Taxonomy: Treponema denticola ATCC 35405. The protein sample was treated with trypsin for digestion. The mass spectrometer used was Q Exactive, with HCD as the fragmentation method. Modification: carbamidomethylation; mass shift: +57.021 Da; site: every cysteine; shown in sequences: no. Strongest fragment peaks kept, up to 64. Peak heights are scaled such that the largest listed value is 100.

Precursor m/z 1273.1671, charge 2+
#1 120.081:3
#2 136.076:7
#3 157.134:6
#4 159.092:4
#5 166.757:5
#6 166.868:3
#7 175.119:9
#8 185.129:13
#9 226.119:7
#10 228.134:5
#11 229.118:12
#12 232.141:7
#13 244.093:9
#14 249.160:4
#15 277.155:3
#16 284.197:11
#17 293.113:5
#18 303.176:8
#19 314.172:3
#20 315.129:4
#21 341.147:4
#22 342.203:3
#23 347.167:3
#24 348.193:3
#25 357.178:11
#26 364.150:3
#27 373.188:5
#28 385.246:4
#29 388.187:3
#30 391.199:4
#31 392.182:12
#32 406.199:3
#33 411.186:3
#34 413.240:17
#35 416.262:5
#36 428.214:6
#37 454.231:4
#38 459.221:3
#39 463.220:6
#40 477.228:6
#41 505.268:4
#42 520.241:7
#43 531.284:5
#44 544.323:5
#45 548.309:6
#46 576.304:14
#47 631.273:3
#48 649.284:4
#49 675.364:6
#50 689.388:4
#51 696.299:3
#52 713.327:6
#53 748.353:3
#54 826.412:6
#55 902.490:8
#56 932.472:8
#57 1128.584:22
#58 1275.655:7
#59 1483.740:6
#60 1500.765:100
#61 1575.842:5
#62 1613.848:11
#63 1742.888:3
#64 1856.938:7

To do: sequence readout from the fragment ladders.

In neutral form, the 2+ precursor at m/z 1273.1671 has a mass of 2544.320 Da.

From the C-terminus, the y series, with water plus one proton (19.018) as its origin:
y1 175.119: +156.101 = R
y2 303.176: +128.057 = Q
y3 416.262: +113.086 = L/I
y4 544.323: +128.061 = Q
y5 675.364: +131.041 = M
y7 902.490: +227.126 = a gap that may be A + R, or L/I + N, or Q + V (this step gives no order)
y9 1128.584: +226.094 = a gap that may be E + P (this step gives no order)
y10 1275.655: +147.071 = F
y12 1500.765: +225.110 = a gap that may be P + Q (this step gives no order)
y13 1613.848: +113.083 = L/I
y14 1742.888: +129.040 = E
y15 1856.938: +114.050 = N
Subtracting the last y ion from MH+: 688.39 = a stretch that the mass alone does not identify

In the b series, reading runs from the N-terminus and begins at a proton (1.007):
b2 185.129: +184.122 = a gap that may be A + L/I (this step gives no order)
b3 284.197: +99.068 = V
b4 413.240: +129.043 = E
b5 576.304: +163.064 = Y
b6 689.388: +113.084 = L/I
b8 932.472: +243.084 = a gap that may be D + Q, or E + N, or G + W (this step gives no order)

What the steps support is (184.122 Da)VEYLNEL(225.110 Da)F(226.094 Da)(227.126 Da)MQLQR; they leave the rest open. I and L are not distinguished.

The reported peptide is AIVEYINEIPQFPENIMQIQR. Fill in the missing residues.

AI weighs 184.121, for the gap of 184.122.
PQ weighs 225.111, for the gap of 225.110.
PE weighs 226.095, for the gap of 226.094.
NI weighs 227.127, for the gap of 227.126.
Whole peptide: calculated 2544.305 Da, measured 2544.320.

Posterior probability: 99%
Annotated peaks: 175.119 -> y1; 303.176 -> y2; 416.262 -> y3; 544.323 -> y4; 675.364 -> y5; 902.490 -> y7; 1128.584 -> y9; 1275.655 -> y10; 1500.765 -> y12; 1613.848 -> y13; 1742.888 -> y14; 1856.938 -> y15; 185.129 -> b2; 284.197 -> b3; 413.240 -> b4; 576.304 -> b5; 689.388 -> b6; 932.472 -> b8; 1483.740 -> y12-NH3; 157.134 -> a2; 385.246 -> a4; 548.309 -> a5; 226.119 -> PQ internal; 228.134 -> IN internal; 229.118 -> VE internal; 244.093 -> NE internal; 249.160 -> YI-CO internal; 277.155 -> YI internal; 293.113 -> EY internal; 341.147 -> PEN internal; 342.203 -> IVE internal; 357.178 -> INE internal; 373.188 -> PQF internal; 388.187 -> EYI-H2O internal; 391.199 -> YIN internal; 392.182 -> VEY internal; 406.199 -> EYI internal; 454.231 -> NEIP internal; 505.268 -> IVEY internal; 520.241 -> EYIN internal; 713.327 -> PQFPEN internal; 120.081 -> Imm-F; 136.076 -> Imm-Y